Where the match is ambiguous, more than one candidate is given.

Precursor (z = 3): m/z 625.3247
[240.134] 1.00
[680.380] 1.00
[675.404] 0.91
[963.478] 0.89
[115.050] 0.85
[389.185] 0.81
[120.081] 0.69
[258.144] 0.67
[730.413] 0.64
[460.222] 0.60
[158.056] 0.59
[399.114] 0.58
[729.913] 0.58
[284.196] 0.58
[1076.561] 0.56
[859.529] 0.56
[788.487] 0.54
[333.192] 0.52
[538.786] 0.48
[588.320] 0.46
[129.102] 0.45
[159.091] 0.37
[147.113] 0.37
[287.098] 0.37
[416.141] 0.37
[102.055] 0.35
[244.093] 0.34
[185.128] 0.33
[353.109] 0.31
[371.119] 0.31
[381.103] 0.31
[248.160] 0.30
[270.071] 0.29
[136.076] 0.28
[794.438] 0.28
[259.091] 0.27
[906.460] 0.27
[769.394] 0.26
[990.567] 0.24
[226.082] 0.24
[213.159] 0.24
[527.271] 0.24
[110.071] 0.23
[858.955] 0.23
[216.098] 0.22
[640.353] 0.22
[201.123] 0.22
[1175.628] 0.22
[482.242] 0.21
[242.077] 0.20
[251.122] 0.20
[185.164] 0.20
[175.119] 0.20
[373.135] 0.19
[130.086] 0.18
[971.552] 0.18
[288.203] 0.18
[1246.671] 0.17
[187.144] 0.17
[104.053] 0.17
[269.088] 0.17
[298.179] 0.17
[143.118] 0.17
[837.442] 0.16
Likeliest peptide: (+43.01)-NEEVLAVLGHELGHWK
Confidence: secure, 99%
Mods: carbamylation on the N-terminus | Molecular formula: C84H128N24O25 | Calculated monoisotopic mass: 1872.9482 Da | From protein: CAAX prenyl protease 1 homolog (ZMPSTE24, O75844) | Position in protein: 326-341 | Observed mass: 1872.952 Da | Residues whose order the peaks leave open: G13-H14
Labelled peaks: 102.055 imm(E); 110.071 imm(H); 129.102 y_1-18; 130.086 y_1-17; 147.113 y_1; 158.056 b_1; 159.091 imm(W); 185.128 internal LA; 185.164 internal VL-28; 213.159 internal VL; 259.091 internal EE; 269.088 b_2-18; 270.071 b_2-17; 284.196 internal VLA; 287.098 b_2; 333.192 y_2; 399.114 b_3-17; 416.141 b_3; 482.242 y_8(2+); 527.271 y_4; 538.786 y_9(2+); 588.320 y_10(2+); 640.353 y_5; 680.380 y_12(2+); 729.913 y_13(2+); 730.413 y_13(2+) iso1; 769.394 y_6; 794.438 y_14(2+); 858.955 y_15(2+); 906.460 y_7; 963.478 y_8; 1076.561 y_9; 1175.628 y_10; 1246.671 y_11

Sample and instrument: The sample analysed here came from Homo sapiens. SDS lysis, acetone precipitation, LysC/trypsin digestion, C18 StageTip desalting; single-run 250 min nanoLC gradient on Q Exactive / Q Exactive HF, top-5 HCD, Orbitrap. Experimental condition: material: cell line; strain: SNU119. Enzyme used for proteolysis: trypsin. Fragmentation technique: HCD.